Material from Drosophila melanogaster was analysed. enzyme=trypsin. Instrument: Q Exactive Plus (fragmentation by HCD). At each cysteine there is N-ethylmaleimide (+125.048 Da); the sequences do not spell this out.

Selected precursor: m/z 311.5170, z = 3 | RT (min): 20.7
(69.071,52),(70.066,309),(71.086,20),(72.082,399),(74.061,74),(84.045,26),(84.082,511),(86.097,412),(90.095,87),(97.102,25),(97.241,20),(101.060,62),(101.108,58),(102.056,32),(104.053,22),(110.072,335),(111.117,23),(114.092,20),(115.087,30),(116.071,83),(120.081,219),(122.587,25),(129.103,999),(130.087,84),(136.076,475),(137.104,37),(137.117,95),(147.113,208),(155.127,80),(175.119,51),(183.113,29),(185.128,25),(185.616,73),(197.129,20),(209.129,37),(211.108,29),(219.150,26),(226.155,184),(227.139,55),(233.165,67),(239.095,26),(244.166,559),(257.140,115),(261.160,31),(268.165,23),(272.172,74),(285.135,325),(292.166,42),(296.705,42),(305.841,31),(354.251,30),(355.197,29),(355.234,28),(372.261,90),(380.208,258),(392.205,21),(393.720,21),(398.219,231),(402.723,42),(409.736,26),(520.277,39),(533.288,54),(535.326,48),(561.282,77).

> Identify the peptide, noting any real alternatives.
HFLYKPK
How sure: firm, 99%

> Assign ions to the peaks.
  147.113 y1
  74.061 y1++
  244.166 y2
  122.587 y2++
  372.261 y3
  535.326 y4
  268.165 y4++
  285.135 b2
  398.219 b3
  561.282 b4
  393.720 b6++
  129.103 y1-H2O
  130.087 y1-NH3
  226.155 y2-H2O
  227.139 y2-NH3
  354.251 y3-H2O
  355.234 y3-NH3
  380.208 b3-H2O
  257.140 a2
  533.288 a4
  305.841 parent-NH3+++
  233.165 int. FL-CO
  261.160 int. FL
  292.166 int. YK
  70.066 P immonium
  84.082 K-NH3 immonium
  86.097 L/I immonium
  101.108 K immonium
  110.072 H immonium
  120.081 F immonium
  136.076 Y immonium

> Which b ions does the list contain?
b2, b3, b4 and b6.